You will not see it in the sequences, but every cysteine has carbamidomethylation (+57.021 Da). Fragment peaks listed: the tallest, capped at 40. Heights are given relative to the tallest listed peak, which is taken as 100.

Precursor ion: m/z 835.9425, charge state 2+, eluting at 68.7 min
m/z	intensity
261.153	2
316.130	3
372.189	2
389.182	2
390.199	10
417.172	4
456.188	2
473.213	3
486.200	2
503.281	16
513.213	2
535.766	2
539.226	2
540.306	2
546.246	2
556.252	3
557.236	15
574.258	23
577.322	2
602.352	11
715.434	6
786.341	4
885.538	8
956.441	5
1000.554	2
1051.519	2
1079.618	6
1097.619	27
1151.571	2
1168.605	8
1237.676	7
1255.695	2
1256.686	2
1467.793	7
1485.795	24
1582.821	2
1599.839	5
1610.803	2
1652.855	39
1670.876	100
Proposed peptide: ANFT[Dehydrated]GTPDGLIVIENK [favoured, 70%]; or ANFTGT[Dehydrated]PDGLIVIENK [outside chance, 20%]
The fragments leave the site open.
From protein: RagB/SusD domain protein (Fjoh_0404, A5FMX2)
Location: 115-130
Taxon: Flavobacterium johnsoniae
Neutral mass: 1669.870 Da
Ions assigned under the best match: {"prec": 1670.876, "y10": 1097.619, "y14": 1485.795, "b6": 574.258, "y4": 503.281, "b6-NH3": 557.236, "y5": 602.352, "y3": 390.199, "b12": 1168.605, "y8": 885.538, "y12-H2O": 1237.676, "y14-H2O": 1467.793, "y6": 715.434, "y10-H2O": 1079.618, "b10": 956.441, "y15": 1599.839, "b8": 786.341, "b3-NH3": 316.130, "b5": 473.213, "b6-H2O": 556.252, "y3-H2O": 372.189, "y15-NH3": 1582.821, "int(FT[Dehydrated]GT)": 389.182, "y2": 261.153, "b5-NH3": 456.188, "y9": 1000.554, "y10-H2O^2": 540.306, "b12-NH3": 1151.571, "b11-H2O": 1051.519, "y12": 1255.695}

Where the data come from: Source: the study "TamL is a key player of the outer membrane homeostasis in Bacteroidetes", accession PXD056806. Sample: Flavobacterium johnsoniae. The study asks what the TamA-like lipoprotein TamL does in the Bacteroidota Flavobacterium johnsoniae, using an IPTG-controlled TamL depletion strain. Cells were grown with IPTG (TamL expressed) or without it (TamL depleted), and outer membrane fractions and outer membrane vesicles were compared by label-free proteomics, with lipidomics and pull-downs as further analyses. For digestion, trypsin was used. Acquisition was done on timsTOF Pro.